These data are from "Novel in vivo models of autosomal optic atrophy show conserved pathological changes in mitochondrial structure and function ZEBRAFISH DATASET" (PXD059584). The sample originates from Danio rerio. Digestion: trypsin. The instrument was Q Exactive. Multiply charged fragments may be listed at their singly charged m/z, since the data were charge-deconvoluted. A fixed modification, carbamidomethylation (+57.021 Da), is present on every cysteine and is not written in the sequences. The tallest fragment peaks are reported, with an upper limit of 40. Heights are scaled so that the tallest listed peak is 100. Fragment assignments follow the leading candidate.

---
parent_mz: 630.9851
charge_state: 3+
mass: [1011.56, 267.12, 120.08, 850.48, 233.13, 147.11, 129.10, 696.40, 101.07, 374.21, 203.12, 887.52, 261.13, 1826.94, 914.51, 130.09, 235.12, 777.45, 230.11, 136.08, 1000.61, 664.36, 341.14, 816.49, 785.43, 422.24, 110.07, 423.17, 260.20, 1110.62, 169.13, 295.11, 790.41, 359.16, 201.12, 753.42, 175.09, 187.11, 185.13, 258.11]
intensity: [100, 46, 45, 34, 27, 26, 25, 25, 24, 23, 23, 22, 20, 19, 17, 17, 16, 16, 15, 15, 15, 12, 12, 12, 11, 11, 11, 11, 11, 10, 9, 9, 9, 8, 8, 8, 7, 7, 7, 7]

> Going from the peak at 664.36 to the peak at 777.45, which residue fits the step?
The gap comes to 113.09. The residue that fits is leucine or isoleucine (L/I), residue mass 113.08.

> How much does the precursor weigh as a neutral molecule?
1889.933 Da, obtained as 3 × (m/z − 1.00728).

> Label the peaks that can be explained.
{"y1": 147.11, "y4": 422.24, "y6": 664.36, "y7": 777.45, "y8": 914.51, "y9": 1011.56, "y10": 1110.62, "b2": 295.11, "b3": 423.17, "y1-H2O": 129.10, "y1-NH3": 130.09, "y14-NH3 2+": 790.41, "a2": 267.12, "internal TQ": 230.11, "internal PH": 235.12, "internal QE": 258.11, "imm(Q)": 101.07, "imm(H)": 110.07, "imm(F)": 120.08}

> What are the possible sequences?
M(+15.99)FQETQVPHLLEAGFK (99%)

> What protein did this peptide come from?
Guanidinoacetate N-methyltransferase (gamt, Q71N41), residues 186 to 201.

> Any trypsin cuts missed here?
The peptide contains none.